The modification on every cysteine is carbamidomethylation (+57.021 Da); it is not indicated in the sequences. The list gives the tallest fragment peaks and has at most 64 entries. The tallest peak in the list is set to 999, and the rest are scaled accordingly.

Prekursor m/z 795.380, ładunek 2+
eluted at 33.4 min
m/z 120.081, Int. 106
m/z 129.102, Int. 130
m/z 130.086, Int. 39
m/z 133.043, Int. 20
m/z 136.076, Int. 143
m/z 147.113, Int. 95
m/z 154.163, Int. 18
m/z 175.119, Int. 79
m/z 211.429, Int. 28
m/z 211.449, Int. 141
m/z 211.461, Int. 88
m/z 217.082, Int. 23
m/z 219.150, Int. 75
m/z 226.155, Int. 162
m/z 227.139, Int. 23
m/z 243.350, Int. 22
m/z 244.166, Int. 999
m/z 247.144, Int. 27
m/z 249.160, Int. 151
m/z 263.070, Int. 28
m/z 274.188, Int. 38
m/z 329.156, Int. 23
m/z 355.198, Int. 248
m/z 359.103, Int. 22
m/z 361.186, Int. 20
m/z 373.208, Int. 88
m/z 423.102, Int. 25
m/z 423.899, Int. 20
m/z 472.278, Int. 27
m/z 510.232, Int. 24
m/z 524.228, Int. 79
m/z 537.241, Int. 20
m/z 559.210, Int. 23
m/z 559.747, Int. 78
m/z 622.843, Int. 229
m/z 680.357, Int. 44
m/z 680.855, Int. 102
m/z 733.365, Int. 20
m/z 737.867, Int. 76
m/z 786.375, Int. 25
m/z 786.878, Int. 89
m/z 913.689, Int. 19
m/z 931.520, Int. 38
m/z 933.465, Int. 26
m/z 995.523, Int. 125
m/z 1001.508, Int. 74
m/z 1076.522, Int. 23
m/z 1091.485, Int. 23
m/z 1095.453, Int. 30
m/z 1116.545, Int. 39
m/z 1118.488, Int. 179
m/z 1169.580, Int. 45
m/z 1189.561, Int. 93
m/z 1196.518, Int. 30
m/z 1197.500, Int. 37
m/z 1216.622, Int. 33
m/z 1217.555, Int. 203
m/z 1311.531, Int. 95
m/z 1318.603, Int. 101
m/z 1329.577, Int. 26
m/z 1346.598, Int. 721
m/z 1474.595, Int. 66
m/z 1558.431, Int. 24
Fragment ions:
ion	m/z
y1+	147.11
y2+	244.17
y3+	373.21
y4+	472.28
y11++	622.84
y12++	680.36
y13++	737.87
b5+	559.21
b9++	524.23
b10+	1118.49
b10++	559.75
b11+	1217.56
b12+	1346.60
y1-H2O+	129.10
y1-NH3+	130.09
y2-H2O+	226.16
y2-NH3+	227.14
y3-H2O+	355.20
b12-NH3+	1329.58
a11+	1189.56
a12+	1318.60
precursor-H2O++	786.38
DGR internal	329.16
imm. F	120.08
ID: DDDGRLNNFAVEPK
How sure: 99%
Next best: none in contention
Mods: none | Elemental formula: C67H104N20O25 | Calculated mass: 1588.7481 Da | Protein's organism: Synechocystis sp. | Neutral mass: 1588.745 Da

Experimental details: The material is from Synechocystis sp. PCC 6803 substr. GT-I. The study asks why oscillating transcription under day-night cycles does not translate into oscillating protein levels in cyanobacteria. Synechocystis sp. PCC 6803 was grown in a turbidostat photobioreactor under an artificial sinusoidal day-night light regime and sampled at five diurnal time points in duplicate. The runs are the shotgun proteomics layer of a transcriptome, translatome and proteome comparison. Sample details: strain: PCC 6803 substrain GT-I; material: cells; medium: BG-11; setting: turbidostat photobioreactor, artificial day-night light regime, 7% CO2. Protease for the digest: trypsin. The measurements used Q Exactive HF as the mass spectrometer and HCD for fragmentation.